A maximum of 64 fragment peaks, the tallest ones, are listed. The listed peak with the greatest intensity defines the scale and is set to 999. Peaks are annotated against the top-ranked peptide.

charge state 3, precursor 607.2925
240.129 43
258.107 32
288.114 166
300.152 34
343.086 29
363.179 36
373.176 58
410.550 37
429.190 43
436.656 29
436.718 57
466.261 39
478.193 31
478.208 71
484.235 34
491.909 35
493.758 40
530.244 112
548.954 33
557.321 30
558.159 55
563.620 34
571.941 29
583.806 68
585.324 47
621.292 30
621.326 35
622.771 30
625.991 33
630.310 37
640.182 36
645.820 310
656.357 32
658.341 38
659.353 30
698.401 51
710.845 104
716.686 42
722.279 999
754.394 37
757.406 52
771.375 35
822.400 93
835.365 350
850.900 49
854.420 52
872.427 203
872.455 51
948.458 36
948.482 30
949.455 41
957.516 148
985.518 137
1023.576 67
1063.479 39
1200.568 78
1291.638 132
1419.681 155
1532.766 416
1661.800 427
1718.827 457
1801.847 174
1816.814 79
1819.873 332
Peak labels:
m/z 288.114: b_3
m/z 300.152: GEL internal
m/z 436.718: b_8²⁺
m/z 478.208: y_4
m/z 530.244: b_5
m/z 645.820: y_11²⁺
m/z 658.341: b_6
m/z 722.279: y_6
m/z 757.406: b_7
m/z 822.400: y_14-H2O²⁺
m/z 835.365: y_7
m/z 850.900: y_15-H2O²⁺
m/z 854.420: b_8-H2O
m/z 872.427: b_8
m/z 948.458: y_8
m/z 949.455: y_8 iso1
m/z 957.516: a_9
m/z 985.518: b_9
m/z 1063.479: y_9
m/z 1419.681: y_12
m/z 1532.766: y_13
m/z 1661.800: y_14
m/z 1718.827: y_15
m/z 1819.873: prec
First choice: TGELEKVDILDEDSEK - 0.99
Precursor error: -9.8 ppm
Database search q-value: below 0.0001
Measured neutral mass: 1818.856 Da

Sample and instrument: Digestion was done with trypsin.